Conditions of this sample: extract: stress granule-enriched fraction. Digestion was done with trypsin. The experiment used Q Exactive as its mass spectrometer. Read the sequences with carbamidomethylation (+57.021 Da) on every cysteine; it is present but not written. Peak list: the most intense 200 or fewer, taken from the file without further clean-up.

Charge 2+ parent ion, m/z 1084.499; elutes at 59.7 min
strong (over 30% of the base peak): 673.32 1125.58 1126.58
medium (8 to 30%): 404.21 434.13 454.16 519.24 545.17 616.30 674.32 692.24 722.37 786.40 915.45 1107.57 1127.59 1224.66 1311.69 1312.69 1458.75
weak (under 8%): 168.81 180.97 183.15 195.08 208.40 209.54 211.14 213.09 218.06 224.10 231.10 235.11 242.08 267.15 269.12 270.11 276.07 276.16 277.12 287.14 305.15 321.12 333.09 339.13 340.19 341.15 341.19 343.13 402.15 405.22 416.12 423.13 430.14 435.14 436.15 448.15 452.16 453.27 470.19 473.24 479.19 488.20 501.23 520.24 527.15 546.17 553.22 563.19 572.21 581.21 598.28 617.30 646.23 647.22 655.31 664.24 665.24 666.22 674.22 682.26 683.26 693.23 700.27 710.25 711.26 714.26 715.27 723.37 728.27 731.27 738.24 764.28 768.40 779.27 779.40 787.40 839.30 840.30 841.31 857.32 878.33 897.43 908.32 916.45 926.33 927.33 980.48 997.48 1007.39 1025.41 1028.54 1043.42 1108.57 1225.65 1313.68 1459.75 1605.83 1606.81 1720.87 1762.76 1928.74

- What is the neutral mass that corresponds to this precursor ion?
  The expression (m/z − 1.00728) × 2 evaluates to 2166.983 Da.

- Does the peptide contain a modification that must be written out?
  Yes, the peptide is modified: deamidation on N16.

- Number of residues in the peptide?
  20 residues in total.

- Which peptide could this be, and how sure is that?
  ETGCDFFSVPIELGPN(deam)GAEK (0.99)

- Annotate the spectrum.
  internal PI-CO: 183.15
internal PI: 211.14
b2-H2O: 213.09
internal GC: 218.06
b2: 231.10
internal FS: 235.11
b3-H2O: 270.11
internal CD: 276.07
y2: 276.16
internal GCD: 333.09
internal PIE: 340.19
internal PN(deam)GA: 341.15
y4: 404.21
y4 iso1: 405.22
internal CDF: 423.13
b4-H2O: 430.14
internal TGCD: 434.13
internal TGCD iso1: 435.14
b4: 448.15
internal PIEL: 453.27
internal PN(deam)GAE: 470.19
y5-H2O: 501.23
y5: 519.24
y5 iso1: 520.24
b5-H2O: 545.17
b5-H2O iso1: 546.17
b5: 563.19
y6-H2O: 598.28
y6: 616.30
y6 iso1: 617.30
y7-H2O: 655.31
y7: 673.32
y7 iso1: 674.32
b6-H2O: 692.24
b6-H2O iso1: 693.23
b6: 710.25
y8-H2O: 768.40
y8: 786.40
y8 iso1: 787.40
b7-H2O: 839.30
b7-H2O iso1: 840.30
b7-H2O iso2: 841.31
b7: 857.32
y9-H2O: 897.43
y9: 915.45
y9 iso1: 916.45
b8-H2O: 926.33
b8-H2O iso1: 927.33
b9-H2O: 1025.41
y10: 1028.54
b9: 1043.42
y11-H2O: 1107.57
y11-H2O iso1: 1108.57
y11: 1125.58
y11 iso1: 1126.58
y11 iso2: 1127.59
y12: 1224.66
y12 iso1: 1225.65
y13: 1311.69
y13 iso1: 1312.69
y13 iso2: 1313.68
y14: 1458.75
y14 iso1: 1459.75
y15: 1605.83
y16: 1720.87

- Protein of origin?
  Malate dehydrogenase (FUG_LOCUS477641, A0A2H3HF96, Gibberella zeae), residues 271 to 290.